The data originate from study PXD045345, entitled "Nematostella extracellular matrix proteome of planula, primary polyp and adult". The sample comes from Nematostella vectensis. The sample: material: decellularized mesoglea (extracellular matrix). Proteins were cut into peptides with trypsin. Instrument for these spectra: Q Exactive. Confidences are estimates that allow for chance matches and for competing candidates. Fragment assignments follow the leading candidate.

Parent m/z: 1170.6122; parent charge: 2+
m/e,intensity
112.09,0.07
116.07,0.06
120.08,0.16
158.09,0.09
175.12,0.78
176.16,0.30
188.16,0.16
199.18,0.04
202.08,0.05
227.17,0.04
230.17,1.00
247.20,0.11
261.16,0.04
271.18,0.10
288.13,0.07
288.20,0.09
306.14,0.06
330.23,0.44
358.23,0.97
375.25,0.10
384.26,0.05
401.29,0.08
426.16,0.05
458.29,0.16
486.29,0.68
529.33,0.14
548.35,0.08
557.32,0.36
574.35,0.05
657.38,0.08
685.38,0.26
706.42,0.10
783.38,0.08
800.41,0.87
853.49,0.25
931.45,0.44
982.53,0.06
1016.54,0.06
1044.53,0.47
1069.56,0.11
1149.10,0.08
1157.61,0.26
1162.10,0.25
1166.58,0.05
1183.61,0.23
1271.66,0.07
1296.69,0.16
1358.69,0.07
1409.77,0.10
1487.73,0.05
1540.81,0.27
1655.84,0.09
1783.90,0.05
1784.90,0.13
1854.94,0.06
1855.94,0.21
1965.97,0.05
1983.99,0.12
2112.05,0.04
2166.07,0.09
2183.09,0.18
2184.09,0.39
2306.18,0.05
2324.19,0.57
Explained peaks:
112.09,imm. R-NH3
120.08,imm. F
158.09,y1-NH3
175.12,y1
199.18,int(LI-CO)
202.08,int(NS)
227.17,int(LI)
230.17,tag ion
261.16,int(FL)
271.18,y2-NH3
288.13,int(FGT-H2O)
288.20,y2
306.14,int(FGT)
330.23,a1
358.23,b1
384.26,y3-NH3
401.29,y3
458.29,a2
486.29,b2
529.33,a3
548.35,y4
557.32,b3
657.38,a4
685.38,b4
706.42,y6
783.38,b5-NH3
800.41,b5
853.49,y7
931.45,b6
982.53,y8
1016.54,a7
1044.53,b7
1069.56,y9
1157.61,b8
1162.10,precursor-NH3 2+
1166.58,y10-NH3
1183.61,y10
1271.66,b9
1296.69,y11
1358.69,b10
1409.77,y12
1487.73,b11
1540.81,y13
1655.84,y14
1783.90,y15
1854.94,y16
1965.97,y17-NH3
Interpretation: [+229.1629]-QQAQDMLINSEFGTFLLR, 0.99
Precursor mass error: -2.1 ppm | Share of listed intensity explained: 79% | Bonds covered: 16 of 17 | From protein: Signal transducer and activator of transcription (NEMVEDRAFT_v1g241935, A7S084) | Protein's organism: Nematostella vectensis | Observed mass: 2339.210 Da | Residues whose order the peaks leave open: G13-T14